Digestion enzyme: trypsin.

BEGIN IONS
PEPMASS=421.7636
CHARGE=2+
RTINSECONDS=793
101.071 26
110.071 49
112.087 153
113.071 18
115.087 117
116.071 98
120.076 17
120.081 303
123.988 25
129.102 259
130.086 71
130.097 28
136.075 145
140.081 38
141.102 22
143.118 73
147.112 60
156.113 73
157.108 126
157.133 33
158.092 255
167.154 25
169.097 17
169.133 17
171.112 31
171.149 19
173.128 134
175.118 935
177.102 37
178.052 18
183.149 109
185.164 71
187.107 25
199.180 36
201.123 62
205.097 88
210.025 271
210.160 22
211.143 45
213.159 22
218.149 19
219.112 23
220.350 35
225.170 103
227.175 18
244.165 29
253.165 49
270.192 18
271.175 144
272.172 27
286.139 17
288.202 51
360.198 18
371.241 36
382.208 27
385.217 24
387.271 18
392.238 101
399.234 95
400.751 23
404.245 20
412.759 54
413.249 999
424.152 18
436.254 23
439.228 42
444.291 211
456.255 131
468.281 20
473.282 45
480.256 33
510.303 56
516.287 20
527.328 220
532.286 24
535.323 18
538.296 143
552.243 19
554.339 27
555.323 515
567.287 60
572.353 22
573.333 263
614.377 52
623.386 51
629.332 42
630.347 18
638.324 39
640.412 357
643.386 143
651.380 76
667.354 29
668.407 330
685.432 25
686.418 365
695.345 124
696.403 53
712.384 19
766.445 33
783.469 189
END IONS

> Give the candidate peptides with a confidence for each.
RLEGVLR - 99%

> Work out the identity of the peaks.
112.09 immonium R-17, 157.11 y1-18, 158.09 y1-17, 175.12 y1, 185.16 int. VL-28, 213.16 int. VL, 253.17 b2-17, 270.19 b2, 271.18 y2-17, 286.14 int. EGV, 288.20 y2, 371.24 a3, 382.21 b3-17, 387.27 y3, 399.23 b3, 412.76 prec-18^2, 413.25 prec-17^2, 439.23 b4-17, 444.29 y4, 456.26 b4, 527.33 a5, 538.30 b5-17, 555.32 b5, 573.33 y5, 640.41 a6, 651.38 b6-17, 668.41 b6, 686.42 y6

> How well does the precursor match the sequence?
From the calculated m/z, 421.7640, an error of -0.9 ppm follows.

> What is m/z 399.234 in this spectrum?
Peak at m/z 399.234, assigned b3: the first 3 residues (RLE), charge 1+.